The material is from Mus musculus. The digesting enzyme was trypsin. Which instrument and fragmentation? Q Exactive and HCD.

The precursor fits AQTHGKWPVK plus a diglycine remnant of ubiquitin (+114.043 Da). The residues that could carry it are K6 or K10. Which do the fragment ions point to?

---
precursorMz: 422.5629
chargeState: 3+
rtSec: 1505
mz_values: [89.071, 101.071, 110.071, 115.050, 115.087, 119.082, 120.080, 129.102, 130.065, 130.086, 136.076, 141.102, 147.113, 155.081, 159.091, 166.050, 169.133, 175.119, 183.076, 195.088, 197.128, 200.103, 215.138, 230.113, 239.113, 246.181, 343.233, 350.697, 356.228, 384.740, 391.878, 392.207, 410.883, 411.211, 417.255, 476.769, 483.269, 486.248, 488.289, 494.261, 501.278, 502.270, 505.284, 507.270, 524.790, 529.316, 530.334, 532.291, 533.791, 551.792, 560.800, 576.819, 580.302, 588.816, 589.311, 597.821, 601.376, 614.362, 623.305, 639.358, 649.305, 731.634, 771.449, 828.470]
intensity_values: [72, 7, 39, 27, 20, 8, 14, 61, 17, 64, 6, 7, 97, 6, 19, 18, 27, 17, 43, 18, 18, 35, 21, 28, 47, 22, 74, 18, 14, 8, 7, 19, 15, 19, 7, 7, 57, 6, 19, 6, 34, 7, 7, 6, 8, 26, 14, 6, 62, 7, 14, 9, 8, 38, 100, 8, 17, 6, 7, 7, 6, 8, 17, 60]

For y1 at 147.113, y3 at 343.233 and y4 at 529.316, K6 gives a match and placement on K10 gives none. The modification is placed on K6, which gives AQTHGK(gg)WPVK.

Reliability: firm
Fragment annotation:
589.31 → y9-17^2+
147.11 → y1
343.23 → y3
130.09 → y1-17
533.79 → y8^2+
129.10 → y1-18
828.47 → y6
483.27 → y7^2+
239.11 → b5-18^2+
183.08 → b2-17
110.07 → imm H
588.82 → y9-18^2+
200.10 → b2
230.11 → internal-QT
169.13 → internal-PV-28
529.32 → y4
246.18 → y2
159.09 → imm W
195.09 → internal-HG
197.13 → internal-PV
771.45 → y5
597.82 → y9^2+
524.79 → y8-18^2+
623.31 → internal-HGK(gg)W
101.07 → imm Q
486.25 → internal-GK(gg)W